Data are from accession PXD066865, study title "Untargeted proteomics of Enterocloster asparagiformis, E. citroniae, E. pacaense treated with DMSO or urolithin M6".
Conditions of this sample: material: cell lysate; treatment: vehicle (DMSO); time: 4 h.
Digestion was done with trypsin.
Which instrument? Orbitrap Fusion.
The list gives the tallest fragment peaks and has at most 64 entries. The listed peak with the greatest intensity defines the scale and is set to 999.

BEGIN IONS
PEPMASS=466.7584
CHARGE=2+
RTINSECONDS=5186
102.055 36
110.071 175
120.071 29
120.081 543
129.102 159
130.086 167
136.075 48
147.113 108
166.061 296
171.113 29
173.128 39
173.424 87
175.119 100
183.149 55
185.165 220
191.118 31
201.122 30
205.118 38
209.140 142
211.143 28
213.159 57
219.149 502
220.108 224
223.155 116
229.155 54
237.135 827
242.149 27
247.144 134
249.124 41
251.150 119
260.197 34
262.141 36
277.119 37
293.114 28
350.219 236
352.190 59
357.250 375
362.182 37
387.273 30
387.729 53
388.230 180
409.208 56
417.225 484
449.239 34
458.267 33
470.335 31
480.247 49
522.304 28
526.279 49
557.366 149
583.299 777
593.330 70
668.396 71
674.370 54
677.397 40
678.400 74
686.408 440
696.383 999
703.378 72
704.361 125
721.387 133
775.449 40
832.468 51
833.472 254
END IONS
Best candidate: VHIGFFGR [99%]
Modified residues: none
Calculated mass: 931.5028 Da
Share of listed intensity explained: 48%
Bond coverage: 5 of 7
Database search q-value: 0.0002
Observed mass: 931.502 Da
Residues the ladder does not order: F5-G7
Annotation: [(110.071, "imm H"), (120.081, "imm F"), (171.113, "int. IG"), (175.119, "y1"), (209.140, "a2"), (223.155, "int. HI-CO"), (237.135, "b2"), (251.150, "int. HI"), (350.219, "b3"), (362.182, "y3-NH3"), (417.225, "y7 2+"), (526.279, "y4"), (583.299, "y5"), (696.383, "y6")]
Another precursor seems to contribute: VFESLPIK (2+), giving y1 147.113, b2 247.144, y2 260.197, y3 357.250, y4 470.335, y5 557.366, y6 686.408, y7 833.472